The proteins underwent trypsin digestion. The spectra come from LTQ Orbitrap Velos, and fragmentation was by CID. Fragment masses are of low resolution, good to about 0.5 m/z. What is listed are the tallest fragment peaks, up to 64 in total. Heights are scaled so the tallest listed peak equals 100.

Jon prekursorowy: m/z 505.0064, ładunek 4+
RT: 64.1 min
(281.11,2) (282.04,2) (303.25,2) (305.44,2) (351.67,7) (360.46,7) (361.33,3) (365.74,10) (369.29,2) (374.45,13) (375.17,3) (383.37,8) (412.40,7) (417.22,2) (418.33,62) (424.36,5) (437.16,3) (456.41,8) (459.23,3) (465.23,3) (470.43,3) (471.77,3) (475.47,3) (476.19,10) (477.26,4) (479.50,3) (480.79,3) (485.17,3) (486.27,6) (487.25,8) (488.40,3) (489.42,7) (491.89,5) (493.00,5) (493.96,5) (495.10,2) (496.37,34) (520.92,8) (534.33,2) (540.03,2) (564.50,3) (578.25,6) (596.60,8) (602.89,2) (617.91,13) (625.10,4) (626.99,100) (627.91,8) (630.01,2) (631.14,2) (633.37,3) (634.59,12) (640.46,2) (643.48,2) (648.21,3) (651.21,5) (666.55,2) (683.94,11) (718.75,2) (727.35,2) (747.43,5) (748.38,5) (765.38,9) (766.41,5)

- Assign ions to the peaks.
  520.92 (y9(2+)) | 626.99 (y11(2+) +PD) | 418.33 (y11(3+)) | 683.94 (y12(2+) +N) | 465.23 (b4) | 765.38 (b7 +VSN) | 617.91 (y11-18(2+)) | 766.41 (b7 isotope)

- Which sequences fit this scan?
  VIHDVSNPDTSIEMFGKK
Chance of being right: 99%

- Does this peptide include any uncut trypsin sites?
  1 (after K17).

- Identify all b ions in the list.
  b4 and b7.

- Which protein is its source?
  L-lactate oxidase (CD630_12630, Q18BC8), residues 61 to 78.

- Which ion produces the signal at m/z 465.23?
  The ion b4 accounts for m/z 465.23: the first 4 residues (VIHD), charge 1+.